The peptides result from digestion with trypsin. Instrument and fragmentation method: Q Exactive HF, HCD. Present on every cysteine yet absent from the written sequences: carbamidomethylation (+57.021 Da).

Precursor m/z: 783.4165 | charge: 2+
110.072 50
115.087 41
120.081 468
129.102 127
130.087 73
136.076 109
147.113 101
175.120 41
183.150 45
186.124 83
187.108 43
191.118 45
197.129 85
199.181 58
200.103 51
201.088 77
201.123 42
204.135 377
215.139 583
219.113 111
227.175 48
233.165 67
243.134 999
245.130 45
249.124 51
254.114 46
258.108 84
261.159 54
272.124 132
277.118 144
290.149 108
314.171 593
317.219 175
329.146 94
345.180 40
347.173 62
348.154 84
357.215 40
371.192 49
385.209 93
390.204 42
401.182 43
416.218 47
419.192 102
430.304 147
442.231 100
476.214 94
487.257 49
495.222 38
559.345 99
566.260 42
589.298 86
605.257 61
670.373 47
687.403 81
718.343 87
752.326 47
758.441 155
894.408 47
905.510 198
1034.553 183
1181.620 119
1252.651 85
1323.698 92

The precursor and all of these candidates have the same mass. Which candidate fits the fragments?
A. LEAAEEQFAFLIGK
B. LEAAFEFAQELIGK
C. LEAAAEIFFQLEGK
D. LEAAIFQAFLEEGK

Option B.

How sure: 0.99
Peak annotations: 147.113 y1 | 204.135 y2 | 317.219 y3 | 430.304 y4 | 559.345 y5 | 687.403 y6 | 758.441 y7 | 905.510 y8 | 1034.553 y9 | 1181.620 y10 | 1252.651 y11 | 1323.698 y12 | 243.134 b2 | 314.171 b3 | 385.209 b4 | 129.102 y1-H2O | 130.087 y1-NH3 | 186.124 y2-H2O | 187.108 y2-NH3 | 670.373 y6-NH3 | 215.139 a2 | 357.215 a4 | 191.118 int(AF-CO) | 199.181 int(LI-CO) | 200.103 int(AQ) | 201.088 int(EA) | 219.113 int(AF) | 227.175 int(LI) | 249.124 int(FE-CO) | 254.114 int(EAA-H2O) | 258.108 int(QE) | 272.124 int(EAA) | 277.118 int(FE) | 290.149 int(AAF) | 329.146 int(AQE) | 347.173 int(FAQ) | 348.154 int(AFE) | 371.192 int(QEL) | 419.192 int(EAAF) | 442.231 int(AQEL) | 476.214 int(EFAQ) | 495.222 int(AFEF) | 120.081 Imm-F